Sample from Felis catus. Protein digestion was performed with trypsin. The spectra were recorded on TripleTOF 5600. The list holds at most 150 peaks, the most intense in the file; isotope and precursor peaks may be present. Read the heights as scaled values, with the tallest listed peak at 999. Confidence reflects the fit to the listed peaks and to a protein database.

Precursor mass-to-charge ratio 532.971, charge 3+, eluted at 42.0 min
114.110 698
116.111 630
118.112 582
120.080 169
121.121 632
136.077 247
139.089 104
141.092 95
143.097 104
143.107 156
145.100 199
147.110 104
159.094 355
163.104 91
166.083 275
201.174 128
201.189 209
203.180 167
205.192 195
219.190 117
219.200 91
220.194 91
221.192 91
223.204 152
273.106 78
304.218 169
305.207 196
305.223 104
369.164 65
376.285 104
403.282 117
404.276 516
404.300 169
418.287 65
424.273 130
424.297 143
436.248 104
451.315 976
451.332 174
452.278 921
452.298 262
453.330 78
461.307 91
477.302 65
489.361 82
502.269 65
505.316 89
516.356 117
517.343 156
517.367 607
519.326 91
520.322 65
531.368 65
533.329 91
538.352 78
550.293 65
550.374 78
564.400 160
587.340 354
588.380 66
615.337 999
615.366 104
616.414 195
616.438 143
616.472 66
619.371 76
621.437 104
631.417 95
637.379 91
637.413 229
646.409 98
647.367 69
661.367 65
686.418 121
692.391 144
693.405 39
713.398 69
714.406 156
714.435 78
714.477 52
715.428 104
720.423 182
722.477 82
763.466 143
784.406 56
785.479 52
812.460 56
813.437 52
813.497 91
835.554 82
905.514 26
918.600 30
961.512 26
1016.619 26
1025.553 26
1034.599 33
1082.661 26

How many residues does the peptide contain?
It has 7 residues.

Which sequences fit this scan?
(+304.21)-FYVVM(+15.99)WK(+304.21) - 95%

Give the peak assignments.
451.315  y1
452.278  b1
615.337  b2
714.406  b3
587.340  a2
686.418  a3
136.077  immonium Y
159.094  immonium W
114.110  reporter
116.111  reporter
118.112  reporter
121.121  reporter